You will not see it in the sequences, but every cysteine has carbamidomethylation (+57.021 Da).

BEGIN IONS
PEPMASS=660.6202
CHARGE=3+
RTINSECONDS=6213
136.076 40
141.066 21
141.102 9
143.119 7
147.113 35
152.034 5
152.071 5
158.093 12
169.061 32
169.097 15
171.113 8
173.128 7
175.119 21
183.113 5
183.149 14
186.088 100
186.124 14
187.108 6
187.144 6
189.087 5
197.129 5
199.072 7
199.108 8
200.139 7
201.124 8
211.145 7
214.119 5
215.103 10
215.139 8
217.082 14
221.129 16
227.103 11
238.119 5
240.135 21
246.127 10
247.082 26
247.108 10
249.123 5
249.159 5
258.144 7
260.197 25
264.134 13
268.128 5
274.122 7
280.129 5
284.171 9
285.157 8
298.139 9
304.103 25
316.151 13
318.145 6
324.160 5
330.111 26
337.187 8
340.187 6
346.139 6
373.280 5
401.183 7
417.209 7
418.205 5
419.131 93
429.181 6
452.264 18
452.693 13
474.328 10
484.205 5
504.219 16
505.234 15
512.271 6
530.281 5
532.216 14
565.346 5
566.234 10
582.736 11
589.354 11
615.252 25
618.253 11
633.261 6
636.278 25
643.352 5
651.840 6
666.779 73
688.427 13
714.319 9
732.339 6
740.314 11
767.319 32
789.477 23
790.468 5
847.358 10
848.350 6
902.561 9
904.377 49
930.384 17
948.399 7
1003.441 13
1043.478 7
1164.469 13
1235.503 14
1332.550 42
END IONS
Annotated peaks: nothing assigned
Candidate: unassigned
Precursor neutral mass: 1978.839 Da

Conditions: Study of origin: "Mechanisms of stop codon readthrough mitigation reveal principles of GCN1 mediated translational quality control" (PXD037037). Species in the dataset: Caenorhabditis elegans and Homo sapiens. enzyme=trypsin. The instrument in this experiment was Q Exactive HF; ions were fragmented by HCD.